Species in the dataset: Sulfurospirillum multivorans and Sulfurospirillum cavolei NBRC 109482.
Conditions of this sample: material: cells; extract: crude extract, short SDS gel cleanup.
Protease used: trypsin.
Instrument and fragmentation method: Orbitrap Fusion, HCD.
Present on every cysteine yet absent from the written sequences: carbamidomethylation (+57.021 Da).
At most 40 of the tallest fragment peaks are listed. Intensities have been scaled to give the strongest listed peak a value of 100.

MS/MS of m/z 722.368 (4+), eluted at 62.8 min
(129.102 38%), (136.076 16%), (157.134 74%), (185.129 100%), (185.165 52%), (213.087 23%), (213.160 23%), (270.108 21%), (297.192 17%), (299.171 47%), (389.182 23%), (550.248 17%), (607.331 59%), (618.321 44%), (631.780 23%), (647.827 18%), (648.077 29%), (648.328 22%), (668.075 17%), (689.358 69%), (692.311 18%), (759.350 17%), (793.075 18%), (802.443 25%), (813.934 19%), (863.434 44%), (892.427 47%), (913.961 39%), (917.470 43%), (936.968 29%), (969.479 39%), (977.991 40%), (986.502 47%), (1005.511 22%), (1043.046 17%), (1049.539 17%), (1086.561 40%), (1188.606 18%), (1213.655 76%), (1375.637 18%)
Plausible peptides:
1) LANPDGFSIVMDHYIPAKDIASANQAK, probability 0.99
Chemical formula: C128H200N34O40S
Calculated monoisotopic mass: 2885.4382 Da
Bonds covered: 13 of 26
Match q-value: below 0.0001
Residues whose order the peaks leave open: L1-A2, P4-D5, G6-F7, M11-D12, H13-I15, P16-K18, S22-K27
Labelled peaks: {"y1-H2O": 129.102, "imm. Y": 136.076, "a2": 157.134, "b2": 185.129, "internal PD": 213.087, "internal PDG": 270.108, "internal PAK": 297.192, "b3": 299.171, "y12^2": 607.331, "y6": 618.321, "y24^4": 647.827, "y24^4 isotope": 648.077, "y24^4 2nd isotope": 648.328, "y7": 689.358, "y8": 802.443, "y15^2": 813.934, "y24^3": 863.434, "y9": 917.470, "y17^2": 936.968, "y18-NH3^2": 977.991, "y18^2": 986.502, "y19^2": 1043.046, "y20^2": 1086.561, "y22^2": 1188.606, "y12": 1213.655}
Likely also present: LVQAEVSHANILSIDTEEAK/3 at m/z 723.05, with b2 213.160, y6 692.311, y8 892.427, y9 1005.511, b10 1049.539